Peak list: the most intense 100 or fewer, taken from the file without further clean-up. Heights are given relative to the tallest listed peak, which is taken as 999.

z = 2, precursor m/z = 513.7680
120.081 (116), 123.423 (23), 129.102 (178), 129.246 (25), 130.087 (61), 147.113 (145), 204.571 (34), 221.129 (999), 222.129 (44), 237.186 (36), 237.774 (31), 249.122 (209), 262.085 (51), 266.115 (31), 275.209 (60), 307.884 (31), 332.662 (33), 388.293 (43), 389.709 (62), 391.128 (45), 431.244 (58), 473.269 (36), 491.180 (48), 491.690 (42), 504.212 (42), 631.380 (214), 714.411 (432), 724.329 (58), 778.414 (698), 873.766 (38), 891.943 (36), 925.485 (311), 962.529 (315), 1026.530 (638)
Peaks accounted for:
- 147.113: y1
- 275.209: y2
- 388.293: y3
- 631.380: y5
- 778.414: y6
- 389.709: y6++
- 925.485: y7
- 249.122: b2
- 129.102: y1-H2O
- 130.087: y1-NH3
- 714.411: y6-CH4SO
- 221.129: a2
- 1026.530: parent
- 262.085: internal M[Oxidation]N
- 391.128: internal M[Oxidation]NE
- 504.212: internal M[Oxidation]NEL
- 120.081: imm(F)
ID: TFM[Oxidation]NELKK
How sure: confident
Elemental formula: C45H75N11O14S; Mass error: -0.1 ppm; Matched intensity: 82%; Cleavages seen: 6 of 7; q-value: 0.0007; From protein: Thioredoxin domain-containing protein 17 (LOC113508756, A0A7E5X5B1); Protein positions: 55-62; Species: Trichoplusia ni; Order not fixed by the main ion series: N4-E5

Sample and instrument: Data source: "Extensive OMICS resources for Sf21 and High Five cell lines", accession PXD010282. Species listed for the study: Spodoptera frugiperda and Trichoplusia ni. Conditions of this sample: strain: High Five; material: cells; extract: tryptic peptides, high pH reversed-phase prefractionated; method: MaxQuant Andromeda peak list, HCD FTMS. The sample was digested using trypsin. Fragment m/z values are singly charged equivalents where a charge could be assigned, and as recorded otherwise.